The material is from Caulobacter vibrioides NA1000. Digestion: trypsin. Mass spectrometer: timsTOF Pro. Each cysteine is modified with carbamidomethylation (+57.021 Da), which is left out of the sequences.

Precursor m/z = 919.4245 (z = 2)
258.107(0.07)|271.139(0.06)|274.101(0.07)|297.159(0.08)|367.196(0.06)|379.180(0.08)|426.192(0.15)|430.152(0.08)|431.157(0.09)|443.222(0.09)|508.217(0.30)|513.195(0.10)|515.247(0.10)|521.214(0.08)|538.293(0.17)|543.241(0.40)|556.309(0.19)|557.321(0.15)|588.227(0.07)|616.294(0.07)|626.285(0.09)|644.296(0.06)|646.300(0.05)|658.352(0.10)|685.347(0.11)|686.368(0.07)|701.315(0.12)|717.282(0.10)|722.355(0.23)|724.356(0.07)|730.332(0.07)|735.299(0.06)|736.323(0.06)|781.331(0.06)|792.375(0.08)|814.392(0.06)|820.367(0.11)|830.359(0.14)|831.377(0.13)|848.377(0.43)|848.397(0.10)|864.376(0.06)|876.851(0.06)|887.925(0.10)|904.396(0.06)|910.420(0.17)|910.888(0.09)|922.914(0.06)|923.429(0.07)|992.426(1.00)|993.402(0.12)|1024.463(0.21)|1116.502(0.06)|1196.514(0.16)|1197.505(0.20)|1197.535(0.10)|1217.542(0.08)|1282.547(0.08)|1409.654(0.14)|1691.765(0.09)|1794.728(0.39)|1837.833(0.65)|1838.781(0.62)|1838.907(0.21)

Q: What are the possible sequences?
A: NVTQLEECAATLEGM[+15.9949]R
Conf.: 99%

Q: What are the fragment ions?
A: 297.16 b3-H2O, 379.18 y3, 426.19 b4-NH3, 443.22 b4, 508.22 y4, 538.29 b5-H2O, 556.31 b5, 658.35 y6-CH4SO, 685.35 b6, 722.36 y6, 814.39 b7, 910.42 p-H2O 2+, 1024.46 y9, 1116.50 b10, 1217.54 b11, 1282.55 y11, 1837.83 p
Looks chimeric with: GDDAALTGFPGGPYDACR (2+, m/z 920.41): 521.21 y4, 543.24 b6, 701.32 b8, 781.33 y6, 848.38 b9, 992.43 y9, 1196.51 y11